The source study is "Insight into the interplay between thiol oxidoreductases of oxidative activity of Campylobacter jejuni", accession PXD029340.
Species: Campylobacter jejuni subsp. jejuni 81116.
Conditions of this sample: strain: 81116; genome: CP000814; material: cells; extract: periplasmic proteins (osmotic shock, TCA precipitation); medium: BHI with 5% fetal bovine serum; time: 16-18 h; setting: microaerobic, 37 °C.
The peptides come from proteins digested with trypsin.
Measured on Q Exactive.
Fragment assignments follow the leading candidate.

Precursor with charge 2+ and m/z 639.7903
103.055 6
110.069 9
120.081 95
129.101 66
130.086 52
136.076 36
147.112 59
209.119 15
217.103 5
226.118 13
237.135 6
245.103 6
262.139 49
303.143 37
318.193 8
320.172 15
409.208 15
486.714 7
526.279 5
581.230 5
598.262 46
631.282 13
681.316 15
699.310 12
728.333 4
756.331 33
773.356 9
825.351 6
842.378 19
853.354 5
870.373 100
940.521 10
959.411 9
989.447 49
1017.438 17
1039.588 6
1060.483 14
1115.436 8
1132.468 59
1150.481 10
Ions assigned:
imm. F 120.081
y1-18 129.101
y1-17 130.086
imm. Y 136.076
y1 147.112
y2 262.139
b2-17 303.143
b2 320.172
y3 409.208
b4-17 581.230
b4 598.262
p-17^2+ 631.282
y6 681.316
b5 699.310
a6 728.333
b6 756.331
a7 842.378
b7-17 853.354
b7 870.373
y8 959.411
a8 989.447
b8 1017.438
b9-17 1115.436
b9 1132.468
Peptide call: YRYDTGNFDK (99%)
Mods: none
Precursor mass error: -1.3 ppm
Bond coverage: 7 of 9
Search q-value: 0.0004
Taxon: Campylobacter jejuni
Precursor neutral mass: 1277.566 Da
Residues the ladder does not order: Y1-R2, Y3-D4